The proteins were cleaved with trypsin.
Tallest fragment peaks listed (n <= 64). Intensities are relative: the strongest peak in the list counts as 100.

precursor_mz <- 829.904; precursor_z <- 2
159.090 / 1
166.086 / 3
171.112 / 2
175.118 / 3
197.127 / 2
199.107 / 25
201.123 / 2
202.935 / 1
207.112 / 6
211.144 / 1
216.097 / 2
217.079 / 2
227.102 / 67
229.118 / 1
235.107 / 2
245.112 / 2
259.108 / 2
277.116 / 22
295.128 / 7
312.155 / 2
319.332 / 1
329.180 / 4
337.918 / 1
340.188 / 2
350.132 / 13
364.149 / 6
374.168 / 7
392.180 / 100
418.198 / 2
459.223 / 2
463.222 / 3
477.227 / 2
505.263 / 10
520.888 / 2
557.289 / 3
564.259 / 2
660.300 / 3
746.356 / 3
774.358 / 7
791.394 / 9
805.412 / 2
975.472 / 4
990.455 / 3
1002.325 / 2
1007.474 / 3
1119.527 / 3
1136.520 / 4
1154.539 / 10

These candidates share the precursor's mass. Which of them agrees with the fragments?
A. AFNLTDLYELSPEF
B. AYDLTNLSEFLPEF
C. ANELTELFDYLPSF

Best fit: B

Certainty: secure
Annotation:
- y1, 166.086
- internal PE-28, 199.107
- internal LS, 201.123
- a2, 207.112
- internal LP, 211.144
- internal TN, 216.097
- internal SE, 217.079
- internal PE, 227.102
- internal DL, 229.118
- b2, 235.107
- y2-18, 277.116
- y2, 295.128
- internal LTN, 329.180
- internal LPE, 340.188
- b3, 350.132
- internal SEF, 364.149
- y3-18, 374.168
- y3, 392.180
- b4, 463.222
- y4, 505.263
- b5, 564.259
- b6-18, 660.300
- b7-17, 774.358
- b7, 791.394
- b9-17, 990.455
- b9, 1007.474
- b10-18, 1136.520
- b10, 1154.539